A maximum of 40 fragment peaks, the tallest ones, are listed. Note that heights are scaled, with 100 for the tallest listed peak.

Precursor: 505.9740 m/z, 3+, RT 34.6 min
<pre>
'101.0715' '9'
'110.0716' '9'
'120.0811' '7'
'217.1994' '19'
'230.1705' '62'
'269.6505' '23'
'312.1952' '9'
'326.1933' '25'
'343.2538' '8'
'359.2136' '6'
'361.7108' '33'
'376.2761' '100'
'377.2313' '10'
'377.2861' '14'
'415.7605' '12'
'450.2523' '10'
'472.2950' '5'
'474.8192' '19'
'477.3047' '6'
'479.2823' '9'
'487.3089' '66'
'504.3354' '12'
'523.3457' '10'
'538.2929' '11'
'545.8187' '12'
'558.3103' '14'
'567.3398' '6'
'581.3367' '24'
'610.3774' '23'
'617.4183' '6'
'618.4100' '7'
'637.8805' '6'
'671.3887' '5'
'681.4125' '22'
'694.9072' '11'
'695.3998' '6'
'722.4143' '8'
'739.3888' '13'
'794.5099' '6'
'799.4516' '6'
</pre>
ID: (tmt)-NHGLALASFK(tmt)
Confidence in the match: 99%
Not ruled out: none close
Elemental formula: C64[13C]8H116N16[15N]2O17
Monoisotopic mass: 1514.8975 Da
Precursor mass error: +1.8 ppm
Bonds covered: 7 of 9
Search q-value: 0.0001
Protein's organism: Rattus norvegicus
Residues the ladder does not order: N1-G3
Fragment assignments: {"H immonium": 110.0716, "F immonium": 120.0811, "cleaved tag": 230.1705, "b3(2+)": 269.6505, "b4(2+)": 326.1933, "b5(2+)": 361.7108, "y1": 376.2761, "y2": 523.3457, "b3": 538.2929, "y3": 610.3774, "y4": 681.4125, "b5": 722.4143}

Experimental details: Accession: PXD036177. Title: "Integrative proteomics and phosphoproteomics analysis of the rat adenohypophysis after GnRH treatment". The sample was prepared from Rattus norvegicus. Conditions of this sample: material: adenohypophysis; multiplexed conditions: negative control and GnRH (gonadorelin) treated. Protein digestion was performed with trypsin. Instrument and fragmentation method: Q Exactive HF, HCD.